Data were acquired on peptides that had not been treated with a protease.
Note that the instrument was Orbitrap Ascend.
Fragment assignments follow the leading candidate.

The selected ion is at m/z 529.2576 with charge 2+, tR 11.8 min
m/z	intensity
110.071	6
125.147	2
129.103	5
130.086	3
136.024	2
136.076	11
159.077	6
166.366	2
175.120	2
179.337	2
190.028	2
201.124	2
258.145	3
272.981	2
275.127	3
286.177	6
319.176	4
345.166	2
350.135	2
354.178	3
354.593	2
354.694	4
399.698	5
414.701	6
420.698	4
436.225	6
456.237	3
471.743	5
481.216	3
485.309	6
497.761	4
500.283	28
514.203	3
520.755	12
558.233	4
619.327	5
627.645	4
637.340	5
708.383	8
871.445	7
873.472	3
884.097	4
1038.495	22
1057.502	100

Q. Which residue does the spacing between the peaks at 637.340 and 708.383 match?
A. Measured gap 71.043 versus residue mass 71.037: a match to alanine (A).

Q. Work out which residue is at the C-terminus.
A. The residue is lysine (K).

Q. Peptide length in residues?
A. 9 amino acid residues.

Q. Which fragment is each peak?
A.
| m/z | ion |
|---|---|
| 500.283 | y4 |
| 637.340 | y5 |
| 319.176 | y5(2+) |
| 708.383 | y6 |
| 354.694 | y6(2+) |
| 871.445 | y7 |
| 436.225 | y7(2+) |
| 471.743 | y8(2+) |
| 350.135 | b3 |
| 558.233 | b5 |
| 129.103 | y1-18 |
| 130.086 | y1-17 |
| 258.145 | y2-17 |
| 159.077 | a2 |
| 1057.502 | p |
| 354.178 | int(PQQ) |
| 110.071 | Imm-H |
| 136.076 | Imm-Y |

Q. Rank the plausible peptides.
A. {"DAYAHPQQK": 0.99}

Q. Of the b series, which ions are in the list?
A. b3 and b5.

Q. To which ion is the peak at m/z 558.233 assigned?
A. Assignment for m/z 558.233: b5, i.e. the first 5 residues (DAYAH), charge 1+.

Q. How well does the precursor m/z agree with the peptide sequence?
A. Theoretical m/z 529.2567; mass error +1.7 ppm.

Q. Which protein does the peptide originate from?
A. Tumor necrosis factor receptor type 1-associated DEATH domain protein (TRADD, Q15628), residues 30 to 38.